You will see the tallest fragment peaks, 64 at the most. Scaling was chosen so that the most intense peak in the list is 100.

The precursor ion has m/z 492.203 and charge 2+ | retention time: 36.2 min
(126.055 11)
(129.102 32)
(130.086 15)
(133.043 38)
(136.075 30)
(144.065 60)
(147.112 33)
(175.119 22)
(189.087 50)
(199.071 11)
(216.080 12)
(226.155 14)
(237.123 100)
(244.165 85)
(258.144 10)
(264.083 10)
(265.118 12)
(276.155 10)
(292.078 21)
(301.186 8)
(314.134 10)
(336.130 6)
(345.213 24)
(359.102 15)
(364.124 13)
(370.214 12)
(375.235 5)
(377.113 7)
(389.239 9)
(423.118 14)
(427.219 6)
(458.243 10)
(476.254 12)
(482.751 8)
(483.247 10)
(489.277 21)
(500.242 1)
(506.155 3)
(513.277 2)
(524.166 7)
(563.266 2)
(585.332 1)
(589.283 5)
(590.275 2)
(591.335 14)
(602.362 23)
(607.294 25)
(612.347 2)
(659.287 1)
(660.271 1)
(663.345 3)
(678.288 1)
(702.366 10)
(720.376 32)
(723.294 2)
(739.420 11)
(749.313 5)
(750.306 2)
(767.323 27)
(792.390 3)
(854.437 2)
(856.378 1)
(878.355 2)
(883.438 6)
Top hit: DTC[+57.0215]MMTPK
Confidence in the match: 99%
Modifications: carbamidomethylation on C3 | Molecular formula: C38H66N10O14S3 | Calculated monoisotopic mass: 982.3922 Da | Matched intensity: 44% | Bonds covered: 6 of 7 | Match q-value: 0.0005 | Observed mass: 982.391 Da | Termini: one end was not made by the enzyme | Order not fixed by the main ion series: D1-T2
Interpreted peaks:
m/z 129.102: y1-H2O
m/z 130.086: y1-NH3
m/z 133.043: Imm-C(cam)
m/z 147.112: y1
m/z 189.087: a2
m/z 199.071: b2-H2O
m/z 226.155: y2-H2O
m/z 244.165: y2
m/z 345.213: y3
m/z 359.102: b3-H2O
m/z 377.113: b3
m/z 423.118: int C[+57.0215]MM
m/z 458.243: y4-H2O
m/z 476.254: y4
m/z 524.166: int TC[+57.0215]MM
m/z 589.283: y5-H2O
m/z 607.294: y5
m/z 749.313: y6-H2O
m/z 767.323: y6

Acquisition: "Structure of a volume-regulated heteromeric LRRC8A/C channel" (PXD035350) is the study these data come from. Species listed for the study: Homo sapiens and Mus musculus. Peptides were produced with trypsin as the protease. Instrument | Orbitrap Exploris 480.